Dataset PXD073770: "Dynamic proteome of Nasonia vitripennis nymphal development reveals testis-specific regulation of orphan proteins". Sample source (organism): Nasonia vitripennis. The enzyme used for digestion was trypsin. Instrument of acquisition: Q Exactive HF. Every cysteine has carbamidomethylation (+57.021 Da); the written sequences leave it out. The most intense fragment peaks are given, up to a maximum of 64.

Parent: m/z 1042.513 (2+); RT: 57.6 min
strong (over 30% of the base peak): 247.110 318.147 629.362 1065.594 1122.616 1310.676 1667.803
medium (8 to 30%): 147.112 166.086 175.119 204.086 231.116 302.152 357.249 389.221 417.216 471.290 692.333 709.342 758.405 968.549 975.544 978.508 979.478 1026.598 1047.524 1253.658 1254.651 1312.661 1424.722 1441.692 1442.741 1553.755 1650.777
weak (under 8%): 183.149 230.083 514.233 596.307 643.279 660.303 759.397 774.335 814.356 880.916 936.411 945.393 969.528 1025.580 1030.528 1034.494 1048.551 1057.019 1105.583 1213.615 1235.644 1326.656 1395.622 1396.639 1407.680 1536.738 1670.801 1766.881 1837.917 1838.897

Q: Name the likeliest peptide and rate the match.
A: {"VM(ox)AVNENGMGPPLEGTNPIK": "99%"}

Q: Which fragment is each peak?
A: 147.11 (y1); 357.25 (y3); 471.29 (y4); 629.36 (y6); 758.41 (y7); 968.55 (y9); 1065.59 (y10); 1122.62 (y11); 1253.66 (y12); 1310.68 (y13); 1424.72 (y14); 1553.76 (y15); 1667.80 (y16); 1766.88 (y17); 1837.92 (y18); 247.11 (b2); 318.15 (b3); 417.22 (b4); 660.30 (b6); 774.34 (b7); 1105.58 (y11-NH3); 1235.64 (y12-H2O); 1407.68 (y14-NH3); 1536.74 (y15-NH3); 1650.78 (y16-NH3); 514.23 (b5-NH3); 596.31 (b6-CH4SO); 643.28 (b6-NH3); 389.22 (a4); 1254.65 (y12 isotope)

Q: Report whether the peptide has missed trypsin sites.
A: There are none.

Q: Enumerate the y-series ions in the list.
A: y1, y3, y4, y6, y7, y9, y10, y11, y12, y13, y14, y15, y16, y17 and y18.

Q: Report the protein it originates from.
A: non-specific serine/threonine protein kinase (A0A7M7T6N7), residues 7977 to 7996; it is shared, with other genes numbering 9.

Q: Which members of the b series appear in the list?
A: b2, b3, b4, b6 and b7.